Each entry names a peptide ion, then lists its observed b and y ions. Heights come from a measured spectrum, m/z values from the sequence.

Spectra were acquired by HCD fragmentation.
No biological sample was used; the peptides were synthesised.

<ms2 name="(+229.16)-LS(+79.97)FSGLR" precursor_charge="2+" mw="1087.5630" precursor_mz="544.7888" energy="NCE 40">
<mz>175.119 288.203 343.254 345.224 432.257 579.325 801.375 914.459</mz>
<intensity>100 7 33 11 14 27 5 2</intensity>
<ann>"y1" "y2" "b1" "y3" "y4" "y5" "b5" "b6"</ann>
</ms2>

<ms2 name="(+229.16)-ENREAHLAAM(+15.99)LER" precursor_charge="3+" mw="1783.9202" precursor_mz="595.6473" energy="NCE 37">
<mz>175.119 315.182 359.213 379.703 415.222 417.246 483.751 540.293 575.812 611.331 684.848 706.355 805.912 819.439</mz>
<intensity>100 23 15 15 15 15 77 54 69 77 31 15 8 8</intensity>
<ann>"y1" "b3++" "b1" "b4++" "b5++" "y3" "b6++" "b7++" "b8++" "b9++" "b10++" "y6" "b12++" "y7"</ann>
</ms2>

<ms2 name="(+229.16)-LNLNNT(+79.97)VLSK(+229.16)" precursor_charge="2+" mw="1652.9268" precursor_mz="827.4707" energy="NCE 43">
<mz>343.254 376.276 457.297 463.308 570.381 576.392 675.460 684.424 798.467</mz>
<intensity>74 49 100 58 25 39 21 28 21</intensity>
<ann>"b1" "y1" "b2" "y2" "b3" "y3" "y4" "b4" "b5"</ann>
</ms2>

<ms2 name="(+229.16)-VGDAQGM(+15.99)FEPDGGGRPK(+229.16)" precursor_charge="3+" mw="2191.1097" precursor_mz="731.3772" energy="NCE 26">
<mz>329.239 372.240 386.260 400.751 473.328 501.287 506.790 571.312 572.324 644.846 700.383 718.364 746.874 757.404 800.494 810.904 846.422 860.402 903.936 904.440 932.446 1012.574 1180.551 1392.630</mz>
<intensity>6 1 2 100 7 27 49 3 3 4 6 1 3 4 3 2 33 5 1 8 9 14 15 18</intensity>
<ann>"b1" "y5++" "b2" "y6++" "y2" "b3" "y8++" "y9++" "b4" "y10++" "b5" "y11++" "y12++" "b6" "y6" "y13++" "y14++" "b15++" "y15++" "b7" "y16++" "y8" "b9" "b11"</ann>
</ms2>

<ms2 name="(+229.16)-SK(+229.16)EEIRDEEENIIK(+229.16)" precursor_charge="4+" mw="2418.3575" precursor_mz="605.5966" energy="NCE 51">
<mz>317.202 337.734 376.276 401.248 402.255 439.591 466.776 482.605 489.360 523.318 525.619 568.633 601.369 602.444 606.648 658.882 674.460 716.487 723.404 787.925 803.503 845.529 852.446 909.468 932.545 1045.629</mz>
<intensity>11 4 100 3 21 6 52 4 61 12 4 3 5 7 2 9 2 4 3 6 5 1 6 6 9 2</intensity>
<ann>"b1" "b2++" "y1" "b6+++" "b3++" "b7+++" "b4++" "b8+++" "y2" "b5++" "b9+++" "b10+++" "b6++" "y3" "b11+++" "b7++" "b2" "y4" "b8++" "b9++" "b3" "y5" "b10++" "b11++" "b4" "b5"</ann>
</ms2>

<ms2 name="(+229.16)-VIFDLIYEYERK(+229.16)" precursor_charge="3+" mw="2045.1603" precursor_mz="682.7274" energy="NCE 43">
<mz>266.692 329.239 331.213 376.276 412.745 442.323 477.266 532.377 558.798 589.391 615.340 661.419 671.882 704.418 729.396 802.930 817.502 824.483 859.472 930.586 953.525 1093.650 1116.589 1222.692 1229.673 1342.757 1457.784 1604.852</mz>
<intensity>15 66 2 45 20 35 1 8 7 10 5 2 29 100 5 9 41 7 12 15 6 3 13 3 6 5 4 3</intensity>
<ann>"y2++" "b1" "y3++" "y1" "y4++" "b2" "y5++" "y2" "y6++" "b3" "y7++" "y3" "y8++" "b4" "y9++" "y10++" "b5" "y4" "y11++" "b6" "y5" "b7" "y6" "b8" "y7" "y8" "y9" "y10"</ann>
</ms2>

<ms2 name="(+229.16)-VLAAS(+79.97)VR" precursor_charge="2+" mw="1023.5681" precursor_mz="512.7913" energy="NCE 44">
<mz>175.119 274.187 329.239 442.323 513.360 584.397</mz>
<intensity>100 22 46 43 49 18</intensity>
<ann>"y1" "y2" "b1" "b2" "b3" "b4"</ann>
</ms2>

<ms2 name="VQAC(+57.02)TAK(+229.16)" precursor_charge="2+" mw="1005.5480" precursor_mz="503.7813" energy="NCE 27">
<mz>228.134 299.171 354.699 376.276 447.313 454.247 459.202 548.361 708.391 779.428</mz>
<intensity>70 28 4 20 30 15 3 38 35 100</intensity>
<ann>"b2" "b3" "y4++" "y1" "y2" "y6++" "b4" "y3" "y4" "y5"</ann>
</ms2>

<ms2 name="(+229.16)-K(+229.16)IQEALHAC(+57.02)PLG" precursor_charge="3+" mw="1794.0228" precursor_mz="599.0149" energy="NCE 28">
<mz>189.123 286.176 294.218 350.760 414.789 446.207 479.310 514.829 517.244 571.371 639.900 654.303 675.419 755.434 1028.651 1141.734</mz>
<intensity>6 100 3 1 1 22 6 15 1 54 74 1 62 85 3 9</intensity>
<ann>"y2" "y3" "b1++" "b2++" "b3++" "y4" "b4++" "b5++" "y5" "b6++" "b7++" "y6" "b8++" "b9++" "b5" "b6"</ann>
</ms2>